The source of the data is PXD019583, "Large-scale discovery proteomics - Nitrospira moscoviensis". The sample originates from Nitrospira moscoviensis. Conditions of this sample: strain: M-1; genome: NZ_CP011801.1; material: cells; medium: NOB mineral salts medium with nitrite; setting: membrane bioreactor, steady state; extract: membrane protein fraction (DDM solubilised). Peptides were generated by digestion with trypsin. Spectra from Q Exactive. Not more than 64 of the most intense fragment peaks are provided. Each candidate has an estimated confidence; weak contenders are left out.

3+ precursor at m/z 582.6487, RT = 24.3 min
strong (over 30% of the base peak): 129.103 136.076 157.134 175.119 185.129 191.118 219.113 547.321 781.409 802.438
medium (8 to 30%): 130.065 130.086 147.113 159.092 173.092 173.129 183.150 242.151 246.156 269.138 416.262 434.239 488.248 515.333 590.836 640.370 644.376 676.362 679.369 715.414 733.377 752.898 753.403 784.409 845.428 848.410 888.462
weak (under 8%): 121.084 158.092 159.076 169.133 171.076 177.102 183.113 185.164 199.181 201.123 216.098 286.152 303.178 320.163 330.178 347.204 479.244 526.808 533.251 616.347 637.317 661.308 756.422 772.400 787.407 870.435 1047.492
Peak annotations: 175.119 y1; 303.178 y2; 416.262 y3; 515.333 y4; 644.376 y5; 715.414 y6; 802.438 y7; 679.369 y12²⁺; 752.898 y13²⁺; 781.409 y14²⁺; 185.129 b2; 242.151 b3; 845.428 b8; 158.092 y1-NH3; 286.152 y2-NH3; 772.400 y14-H2O²⁺; 157.134 a2; 159.076 int(SA); 753.403 y13²⁺ isotope
Candidates:
- ALGFGRDQVSAEVLQR, high, 99%
Chemical formula: C75H124N24O24
Precursor error: +1.3 ppm
Explained intensity: 46%
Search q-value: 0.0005